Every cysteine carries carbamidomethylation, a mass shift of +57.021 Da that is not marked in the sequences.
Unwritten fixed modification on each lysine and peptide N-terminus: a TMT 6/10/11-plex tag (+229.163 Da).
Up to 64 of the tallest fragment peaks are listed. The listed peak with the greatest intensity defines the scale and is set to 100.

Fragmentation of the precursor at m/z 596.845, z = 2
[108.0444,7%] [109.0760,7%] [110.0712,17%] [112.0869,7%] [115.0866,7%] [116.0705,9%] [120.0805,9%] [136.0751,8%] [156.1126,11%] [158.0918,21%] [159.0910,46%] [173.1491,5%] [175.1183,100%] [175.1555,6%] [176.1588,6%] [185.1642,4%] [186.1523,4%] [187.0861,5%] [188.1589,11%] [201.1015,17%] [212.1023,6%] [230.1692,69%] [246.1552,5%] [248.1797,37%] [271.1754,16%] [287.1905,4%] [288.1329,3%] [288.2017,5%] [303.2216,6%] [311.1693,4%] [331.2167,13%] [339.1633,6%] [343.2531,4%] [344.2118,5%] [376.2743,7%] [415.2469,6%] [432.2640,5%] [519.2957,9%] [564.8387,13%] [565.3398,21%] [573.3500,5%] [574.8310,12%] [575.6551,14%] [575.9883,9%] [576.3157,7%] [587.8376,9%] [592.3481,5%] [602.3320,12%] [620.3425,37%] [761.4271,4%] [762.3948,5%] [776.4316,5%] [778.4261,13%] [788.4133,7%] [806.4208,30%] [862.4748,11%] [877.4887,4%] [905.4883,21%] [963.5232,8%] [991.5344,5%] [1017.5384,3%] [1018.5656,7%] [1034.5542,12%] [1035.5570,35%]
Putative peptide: TTSTWVLR (confidence 0.99)
Elemental formula: C51[13C]4H90N13[15N]O15; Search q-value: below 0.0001; Protein match: Fas apoptotic inhibitory molecule 1 (Faim, Q9WUD8); Position in protein: 96-103; Protein's organism: Mus musculus; Order not fixed by the main ion series: none
Peak annotations:
175.1183	y1
288.2017	y2
573.3500	y4
761.4271	y6
862.4748	y7
331.2167	b1
432.2640	b2
519.2957	b3
620.3425	b4
806.4208	b5
905.4883	b6
1018.5656	b7
158.0918	y1-NH3
271.1754	y2-NH3
602.3320	b4-H2O
788.4133	b5-H2O
303.2216	a1
592.3481	a4
778.4261	a5
877.4887	a6
587.8376	precursor-H2O^2+
288.1329	internal TW
112.0869	immonium R-NH3
159.0910	immonium W
230.1692	whole tag

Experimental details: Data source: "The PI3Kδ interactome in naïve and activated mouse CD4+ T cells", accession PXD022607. The sample was taken from Mus musculus. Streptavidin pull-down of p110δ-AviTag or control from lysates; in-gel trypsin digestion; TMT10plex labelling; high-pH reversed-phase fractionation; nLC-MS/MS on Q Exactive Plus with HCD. Peptides were produced with trypsin as the protease. Precursors were fragmented using HCD; instrument: Q Exactive Plus.